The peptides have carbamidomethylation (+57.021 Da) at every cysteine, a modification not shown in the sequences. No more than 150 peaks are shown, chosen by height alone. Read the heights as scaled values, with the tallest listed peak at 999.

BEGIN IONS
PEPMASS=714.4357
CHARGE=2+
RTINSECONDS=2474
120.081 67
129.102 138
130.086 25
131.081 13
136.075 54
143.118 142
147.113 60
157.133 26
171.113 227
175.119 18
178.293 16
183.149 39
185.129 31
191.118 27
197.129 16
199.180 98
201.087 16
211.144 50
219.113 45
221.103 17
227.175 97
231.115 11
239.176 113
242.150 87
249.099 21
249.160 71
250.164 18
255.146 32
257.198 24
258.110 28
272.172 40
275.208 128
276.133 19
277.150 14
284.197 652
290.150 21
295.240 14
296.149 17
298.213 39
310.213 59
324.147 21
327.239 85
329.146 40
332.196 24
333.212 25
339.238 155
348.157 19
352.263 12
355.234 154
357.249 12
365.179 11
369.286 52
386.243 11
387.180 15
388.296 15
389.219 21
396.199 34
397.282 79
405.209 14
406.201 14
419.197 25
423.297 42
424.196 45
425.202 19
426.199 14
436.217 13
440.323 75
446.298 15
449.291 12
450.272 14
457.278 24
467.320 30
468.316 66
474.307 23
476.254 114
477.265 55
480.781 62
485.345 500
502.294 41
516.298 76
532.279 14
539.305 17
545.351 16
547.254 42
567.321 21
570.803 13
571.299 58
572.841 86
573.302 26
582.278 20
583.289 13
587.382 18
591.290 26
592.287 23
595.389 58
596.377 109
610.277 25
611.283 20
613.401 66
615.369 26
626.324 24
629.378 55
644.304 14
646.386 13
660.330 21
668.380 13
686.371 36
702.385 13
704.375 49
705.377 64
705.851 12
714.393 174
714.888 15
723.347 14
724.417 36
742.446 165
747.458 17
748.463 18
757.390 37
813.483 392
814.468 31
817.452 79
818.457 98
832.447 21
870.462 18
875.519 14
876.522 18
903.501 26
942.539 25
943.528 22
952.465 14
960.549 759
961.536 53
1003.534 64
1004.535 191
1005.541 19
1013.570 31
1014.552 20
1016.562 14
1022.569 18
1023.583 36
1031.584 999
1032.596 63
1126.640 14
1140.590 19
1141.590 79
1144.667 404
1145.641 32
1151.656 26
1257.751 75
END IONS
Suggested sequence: GLLLAFAEQPIKK
Probability: 0.99
Alternative assignments: none found
Elemental formula: C68H114N16O17
Precursor error: +1.4 ppm
Bonds covered: 11 of 12
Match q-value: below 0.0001
Source protein: FGGY carbohydrate kinase domain-containing protein (Fggy, A2AJL3)
Position in protein: 32-44
Taxon: Mus musculus
Measured neutral mass: 1426.857 Da
Residues whose order the peaks leave open: G1-L2
Annotated peaks: 120.081 = Imm-F, 129.102 = y(1)-H2O, 130.086 = y(1)-NH3, 143.118 = a(2), 147.113 = y(1), 157.133 = internal LA-CO, 171.113 = b(2), 183.149 = internal PI-CO, 185.129 = internal LA, 191.118 = internal AF-CO, 199.180 = internal LL-CO, 201.087 = internal AE, 211.144 = internal PI, 219.113 = internal AF, 227.175 = internal LL, 257.198 = y(2)-H2O, 258.110 = internal EQ, 275.208 = y(2), 284.197 = b(3), 290.150 = internal AFA, 298.213 = internal LLA, 329.146 = internal AEQ, 332.196 = internal LAF, 339.238 = internal PIK, 348.157 = internal FAE, 369.286 = a(4), 388.296 = y(3), 397.282 = b(4), 426.199 = internal AEQP, 440.323 = a(5), 468.316 = b(5), 480.781 = y(8)++, 485.345 = y(4), 516.298 = y(9)++, 572.841 = y(10)++, 596.377 = y(5)-NH3, 613.401 = y(5), 629.378 = y(11)++, 742.446 = y(6), 813.483 = y(7), 942.539 = y(8)-H2O, 943.528 = b(9), 960.549 = y(8), 1013.570 = y(9)-H2O, 1014.552 = y(9)-NH3, 1022.569 = b(10)-H2O, 1031.584 = y(9), 1032.596 = y(9) isotope, 1144.667 = y(10), 1257.751 = y(11)

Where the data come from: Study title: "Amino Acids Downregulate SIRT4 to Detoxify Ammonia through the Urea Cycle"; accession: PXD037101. In terms of species, the sample is from Mus musculus. Recorded for this sample: material: liver; extract: carbamyl-lysine peptide immunoenrichment. The peptides come from proteins digested with trypsin. The fragmentation method was HCD, and the measurements were made on Orbitrap Fusion Lumos.